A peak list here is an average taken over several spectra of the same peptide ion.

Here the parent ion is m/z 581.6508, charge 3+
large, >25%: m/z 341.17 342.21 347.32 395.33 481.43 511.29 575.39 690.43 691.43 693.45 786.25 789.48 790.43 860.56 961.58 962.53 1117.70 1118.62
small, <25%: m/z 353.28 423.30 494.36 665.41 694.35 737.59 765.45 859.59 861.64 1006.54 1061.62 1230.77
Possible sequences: {"ATPDQLGVTAVDAHTL(+6.02)K": "99%"}
Calculated monoisotopic mass: 1741.9306 Da
Explained intensity: 72%
Backbone bonds with an ion: 9 of 16
Source protein: Periplasmic murein peptide-binding protein MppA (mppA, P77348)
Position in protein: 151-167
Species: Escherichia coli
Stretches of unproven order: A1-T2, D4-Q5, G7-V8, A13-K17
Matched peaks: 395.33 [y7++], 481.43 [y9++], 575.39 [y5+], 665.41 [b7-H2O+], 690.43 [y6+], 691.43 [y6+ 13C], 737.59 [y14++], 765.45 [b8-NH3+], 786.25 [y15++], 789.48 [y7+], 790.43 [y7+ 13C], 860.56 [y8+], 861.64 [y8+ 13C], 961.58 [y9+], 962.53 [y9+ 13C], 1117.70 [y11+], 1118.62 [y11+ 13C], 1230.77 [y12+]

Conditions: The analysed material came from Escherichia coli. Tandem mass spectra were obtained by HCD. Fragment m/z values are accurate only to about 0.5.